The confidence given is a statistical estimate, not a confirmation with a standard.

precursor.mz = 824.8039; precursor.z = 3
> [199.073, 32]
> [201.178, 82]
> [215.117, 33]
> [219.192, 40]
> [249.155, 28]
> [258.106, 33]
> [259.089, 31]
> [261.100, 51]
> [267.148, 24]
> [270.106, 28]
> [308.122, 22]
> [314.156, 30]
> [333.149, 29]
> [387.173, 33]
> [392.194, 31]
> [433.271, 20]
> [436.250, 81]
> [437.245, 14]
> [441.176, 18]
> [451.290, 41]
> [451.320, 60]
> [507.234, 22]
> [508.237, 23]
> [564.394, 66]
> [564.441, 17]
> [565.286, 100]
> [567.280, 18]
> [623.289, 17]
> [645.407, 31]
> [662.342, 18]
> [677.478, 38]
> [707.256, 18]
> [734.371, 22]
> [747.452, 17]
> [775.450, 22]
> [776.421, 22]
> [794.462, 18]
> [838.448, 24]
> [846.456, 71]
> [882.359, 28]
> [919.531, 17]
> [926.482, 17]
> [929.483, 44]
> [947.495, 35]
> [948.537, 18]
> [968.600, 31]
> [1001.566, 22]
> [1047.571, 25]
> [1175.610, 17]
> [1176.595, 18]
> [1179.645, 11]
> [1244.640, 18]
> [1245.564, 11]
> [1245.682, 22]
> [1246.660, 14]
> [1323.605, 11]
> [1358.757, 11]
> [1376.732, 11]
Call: (itraq8)-MEPLATVESLEQYLLK(itraq8)
ID confidence: almost certain, 99%
Calculated monoisotopic mass: 2471.3807 Da
Explained intensity: 34%
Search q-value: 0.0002
Protein: E3 ubiquitin-protein ligase (Hectd1, D3ZLS5)
Taxon: Rattus norvegicus
Labelled peaks: 436.250 is b1, 451.320 is y1, 564.394 is y2, 565.286 is b2, 662.342 is b3, 677.478 is y3, 846.456 is b5, 929.483 is b6-H2O, 947.495 is b6, 968.600 is y5, 1175.610 is b8, 1244.640 is b9-H2O

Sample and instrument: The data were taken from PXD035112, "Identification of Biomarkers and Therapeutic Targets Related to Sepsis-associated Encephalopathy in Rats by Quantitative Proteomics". Source organism: Rattus norvegicus. The sample: strain: Sprague-Dawley; material: whole brain tissue; time: 24 h after surgery; mixed groups: cecal ligation and puncture sepsis and sham surgery. Digestion was done with trypsin. The mass spectrometer used for acquisition was TripleTOF 5600.